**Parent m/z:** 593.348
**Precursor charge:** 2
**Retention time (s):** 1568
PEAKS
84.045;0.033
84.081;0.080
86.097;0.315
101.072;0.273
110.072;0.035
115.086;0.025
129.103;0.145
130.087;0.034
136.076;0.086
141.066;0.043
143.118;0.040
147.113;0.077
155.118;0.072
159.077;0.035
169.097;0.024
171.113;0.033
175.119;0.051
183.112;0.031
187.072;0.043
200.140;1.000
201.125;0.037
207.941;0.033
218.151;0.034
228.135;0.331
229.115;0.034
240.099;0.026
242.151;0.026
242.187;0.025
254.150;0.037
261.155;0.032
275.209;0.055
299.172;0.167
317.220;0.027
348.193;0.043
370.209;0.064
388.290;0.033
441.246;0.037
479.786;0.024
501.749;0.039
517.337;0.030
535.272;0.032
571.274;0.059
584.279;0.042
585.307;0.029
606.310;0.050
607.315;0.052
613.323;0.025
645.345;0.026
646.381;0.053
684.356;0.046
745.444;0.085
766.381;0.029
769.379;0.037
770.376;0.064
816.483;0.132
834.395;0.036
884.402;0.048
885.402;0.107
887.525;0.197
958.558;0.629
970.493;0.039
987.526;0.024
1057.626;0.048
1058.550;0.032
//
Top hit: [Carbamidomethyl]-AVAAAVEELKK
Conf.: fair, 80%
Measured neutral mass: 1184.681 Da
Peak labels:
mz,ion
200.140,a2
958.558,y9
228.135,b2
86.097,imm. L/I
101.072,a1
887.525,y8
299.172,b3
129.103,y1-H2O
816.483,y7
745.444,y6
84.081,imm. K-NH3
147.113,y1
370.209,b4
275.209,y2
646.381,y5
1057.626,y10
143.118,internal-VA-CO
441.246,b5
130.087,y1-NH3
171.113,internal-VA
84.045,imm. E-H2O
388.290,y3
517.337,y4
242.151,internal-VAA
242.187,internal-LK
479.786,y9 2+

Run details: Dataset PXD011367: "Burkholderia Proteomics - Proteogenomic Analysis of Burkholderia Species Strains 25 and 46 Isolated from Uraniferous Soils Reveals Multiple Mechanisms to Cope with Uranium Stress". Sample origin: Burkholderia sp. H5.7(2011). Conditions of this sample: strain: SRS-46; genome: SAMN08567954; material: cells; treatment: untreated (no uranium); dose: 0 µM uranium; time: 1 day; medium: 4 M medium with 0.04% yeast extract. The proteins underwent trypsin digestion. Data acquired on Q Exactive.